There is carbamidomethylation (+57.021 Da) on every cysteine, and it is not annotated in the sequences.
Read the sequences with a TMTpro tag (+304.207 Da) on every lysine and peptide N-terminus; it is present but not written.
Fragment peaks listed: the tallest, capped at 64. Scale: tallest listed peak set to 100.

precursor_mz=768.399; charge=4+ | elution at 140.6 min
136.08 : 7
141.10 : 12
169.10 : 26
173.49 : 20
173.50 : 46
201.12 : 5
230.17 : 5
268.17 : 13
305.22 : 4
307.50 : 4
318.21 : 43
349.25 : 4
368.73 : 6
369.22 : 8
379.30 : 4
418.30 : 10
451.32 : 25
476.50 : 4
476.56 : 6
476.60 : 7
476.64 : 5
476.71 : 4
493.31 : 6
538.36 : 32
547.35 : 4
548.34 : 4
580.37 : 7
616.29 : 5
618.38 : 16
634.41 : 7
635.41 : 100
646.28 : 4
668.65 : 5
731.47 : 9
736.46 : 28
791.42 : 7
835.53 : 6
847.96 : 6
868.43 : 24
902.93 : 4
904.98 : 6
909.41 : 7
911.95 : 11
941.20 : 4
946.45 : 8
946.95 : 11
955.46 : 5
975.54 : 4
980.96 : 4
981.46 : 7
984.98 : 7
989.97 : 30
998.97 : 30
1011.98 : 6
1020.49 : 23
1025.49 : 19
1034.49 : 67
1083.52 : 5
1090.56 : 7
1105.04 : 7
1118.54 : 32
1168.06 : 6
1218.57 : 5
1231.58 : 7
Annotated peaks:
* 451.32 = y1 +K
* 538.36 = y2 +S
* 635.41 = y3 +P
* 318.21 = y3^2
* 736.46 = y4 +T
* 368.73 = y4^2
* 835.53 = y5 +V
* 418.30 = b1 +L
* 547.35 = b2 +E
* 618.38 = b3 +A
* 731.47 = b4 +I
* 975.54 = b6 +ED
* 1090.56 = b7 +D
* 868.43 = b13^2
* 911.95 = b14^2 +S
* 955.46 = b15^2 +S
* 998.97 = b16^2 +S
* 1034.49 = b17^2 +A
* 1118.54 = b19^2 +PA
* 493.31 = y7-18^2
* 902.93 = b14-18^2
* 946.45 = b15-18^2
* 946.95 = b15-17^2
* 989.97 = b16-18^2
* 1025.49 = b17-18^2
* 141.10 = int. AP-28
* 169.10 = int. AP
* 201.12 = int. VT
* 268.17 = int. PAV
* 369.22 = int. PAVT
* 305.22 = tag ion
Best hit: LEAIEDDSGRETDSSSAPAVTPSK (prob. 0.99)
Modifications: only the fixed ones; Theoretical neutral mass: 3069.5599 Da; Matched intensity: 70%; Organism: Mus musculus; Measured neutral mass: 3069.567 Da; Order not shown by the fragments: E5-D6, S8-D13, P18-A19

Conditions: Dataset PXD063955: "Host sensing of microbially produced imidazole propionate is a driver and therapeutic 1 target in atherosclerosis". The sample analysed here came from Mus musculus. The digest was prepared with trypsin. Spectra were acquired by HCD fragmentation; the instrument was Orbitrap Fusion.